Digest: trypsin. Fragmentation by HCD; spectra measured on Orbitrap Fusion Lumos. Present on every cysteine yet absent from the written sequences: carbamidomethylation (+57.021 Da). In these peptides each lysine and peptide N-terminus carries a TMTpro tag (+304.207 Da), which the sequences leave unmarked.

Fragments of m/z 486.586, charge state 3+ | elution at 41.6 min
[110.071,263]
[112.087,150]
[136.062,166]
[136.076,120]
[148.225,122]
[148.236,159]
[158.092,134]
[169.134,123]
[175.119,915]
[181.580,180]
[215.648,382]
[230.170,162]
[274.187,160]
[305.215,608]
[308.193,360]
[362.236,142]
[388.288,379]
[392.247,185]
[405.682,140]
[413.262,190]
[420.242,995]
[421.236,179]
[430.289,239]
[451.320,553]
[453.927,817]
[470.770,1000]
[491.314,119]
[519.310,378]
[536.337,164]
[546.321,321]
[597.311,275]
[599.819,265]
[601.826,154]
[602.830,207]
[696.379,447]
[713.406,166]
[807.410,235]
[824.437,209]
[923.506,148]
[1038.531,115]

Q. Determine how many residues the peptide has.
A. It contains 9 residues.

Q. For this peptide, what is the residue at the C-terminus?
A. Arginine, R.

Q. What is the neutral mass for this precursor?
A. 1456.736 Da, which is the difference m/z − 1.00728 multiplied by 3.

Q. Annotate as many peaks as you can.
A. 175.119 = y_1 +R, 274.187 = y_2 +V, 430.289 = y_3 +R, 215.648 = y_3^2, 420.242 = b_1 +D, 519.310 = b_2 +V, 158.092 = y_1-17, 413.262 = y_3-17, 713.406 = y_6-98, 421.236 = y_7-98^2, 470.770 = y_8-98^2, 392.247 = a_1, 491.314 = a_2, 453.927 = p-98^3, 112.087 = imm R-17, 305.215 = intact tag

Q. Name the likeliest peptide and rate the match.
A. DVQVS(+79.97)DRVR
Assignment confidence: 99%
Other possibilities: none

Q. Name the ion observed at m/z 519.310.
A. At m/z 519.310 the ion is b_2, which denotes the first 2 residues (DV), charge 1+.

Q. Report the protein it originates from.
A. Nociceptin receptor (OPRL1, P41146), residues 342 to 350.

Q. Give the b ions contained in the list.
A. b1 and b2.

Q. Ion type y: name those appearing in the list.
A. y1, y2 and y3.